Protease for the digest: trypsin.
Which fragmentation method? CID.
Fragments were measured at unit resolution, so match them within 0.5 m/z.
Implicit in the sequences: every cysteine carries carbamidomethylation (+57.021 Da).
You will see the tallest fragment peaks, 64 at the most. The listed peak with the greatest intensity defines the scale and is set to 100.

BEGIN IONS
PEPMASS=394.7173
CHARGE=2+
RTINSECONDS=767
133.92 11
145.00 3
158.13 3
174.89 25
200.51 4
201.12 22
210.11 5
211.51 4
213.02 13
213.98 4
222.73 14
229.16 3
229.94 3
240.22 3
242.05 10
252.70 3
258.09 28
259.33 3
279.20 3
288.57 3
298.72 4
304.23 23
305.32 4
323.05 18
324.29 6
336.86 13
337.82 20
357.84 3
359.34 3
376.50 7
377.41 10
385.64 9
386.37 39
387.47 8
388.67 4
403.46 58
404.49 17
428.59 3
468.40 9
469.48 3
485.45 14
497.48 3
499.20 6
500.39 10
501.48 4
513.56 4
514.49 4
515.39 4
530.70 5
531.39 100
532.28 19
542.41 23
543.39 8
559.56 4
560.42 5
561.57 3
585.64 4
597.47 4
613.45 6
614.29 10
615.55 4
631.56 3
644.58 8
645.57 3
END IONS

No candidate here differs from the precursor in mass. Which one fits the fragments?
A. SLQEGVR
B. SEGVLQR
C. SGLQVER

C, which is SGLQVER. How many b and y ions does each candidate match? 4 for A, 4 for B and 11 for C.

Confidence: 95%
Peak assignments: b2 at 145.00; b3-H2O at 240.22; b3 at 258.09; y2 at 304.23; y5++ at 323.05; y3 at 403.46; y3 isotope at 404.49; b5-NH3 at 468.40; b5-NH3 isotope at 469.48; b5 at 485.45; y4 at 531.39; y4 isotope at 532.28; b6-NH3 at 597.47; b6 at 614.29; y5 at 644.58; y5 isotope at 645.57